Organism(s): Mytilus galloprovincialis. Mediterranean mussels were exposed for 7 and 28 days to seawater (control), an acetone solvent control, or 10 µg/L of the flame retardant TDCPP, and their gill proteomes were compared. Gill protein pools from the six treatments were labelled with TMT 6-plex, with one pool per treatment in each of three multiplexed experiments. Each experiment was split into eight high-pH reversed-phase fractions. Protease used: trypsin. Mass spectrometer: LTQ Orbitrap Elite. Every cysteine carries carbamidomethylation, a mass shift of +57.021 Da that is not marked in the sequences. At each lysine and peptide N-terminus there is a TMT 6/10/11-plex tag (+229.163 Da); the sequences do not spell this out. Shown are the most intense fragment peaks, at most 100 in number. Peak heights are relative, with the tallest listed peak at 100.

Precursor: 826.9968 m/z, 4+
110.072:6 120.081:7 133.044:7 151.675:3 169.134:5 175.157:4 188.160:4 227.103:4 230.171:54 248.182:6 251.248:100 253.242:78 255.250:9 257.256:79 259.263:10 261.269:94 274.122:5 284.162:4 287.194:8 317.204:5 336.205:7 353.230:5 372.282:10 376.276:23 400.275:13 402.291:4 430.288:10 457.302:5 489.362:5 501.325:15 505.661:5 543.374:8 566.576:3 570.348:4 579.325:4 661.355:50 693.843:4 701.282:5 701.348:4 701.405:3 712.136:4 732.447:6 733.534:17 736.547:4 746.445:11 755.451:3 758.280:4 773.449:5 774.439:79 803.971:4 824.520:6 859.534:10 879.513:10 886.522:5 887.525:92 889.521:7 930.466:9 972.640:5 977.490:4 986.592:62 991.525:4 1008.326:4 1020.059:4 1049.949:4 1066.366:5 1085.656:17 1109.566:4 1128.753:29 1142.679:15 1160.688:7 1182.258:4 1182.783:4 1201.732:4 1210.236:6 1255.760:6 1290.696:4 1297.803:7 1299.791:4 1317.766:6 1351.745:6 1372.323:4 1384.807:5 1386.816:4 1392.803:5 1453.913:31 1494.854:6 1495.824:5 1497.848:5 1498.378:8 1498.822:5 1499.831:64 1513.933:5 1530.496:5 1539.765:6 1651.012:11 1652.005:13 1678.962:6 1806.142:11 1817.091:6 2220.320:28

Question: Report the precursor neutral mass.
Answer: The calculation (m/z − 1.00728) × 4 returns 3303.958 Da.

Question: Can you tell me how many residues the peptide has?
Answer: Length: 24 residues.

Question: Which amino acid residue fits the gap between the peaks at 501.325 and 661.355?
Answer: The difference is 160.030, which corresponds to cysteine (C) with carbamidomethylation, residue mass 160.031.

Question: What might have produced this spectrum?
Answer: GLTCLLVVGIEDPVRPEVPNAIKK, probability 99%

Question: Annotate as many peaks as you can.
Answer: 133.044 (immonium C(cam)) | 227.103 (int. PE) | 230.171 (cleaved tag) | 274.122 (int. CL) | 287.194 (b1) | 353.230 (int. PVR) | 372.282 (a2) | 376.276 (y1) | 400.275 (b2) | 501.325 (b3) | 579.325 (int. PVRPE) | 661.355 (b4) | 733.534 (y2) | 746.445 (a5) | 755.451 (y23++++) | 774.439 (b5) | 859.534 (a6) | 887.525 (b6) | 986.592 (b7) | 1085.656 (b8) | 1128.753 (y6) | 1142.679 (b9) | 1255.760 (b10) | 1384.807 (b11) | 1453.913 (y9) | 1499.831 (b12) | 1806.142 (y12) | 2220.320 (y16)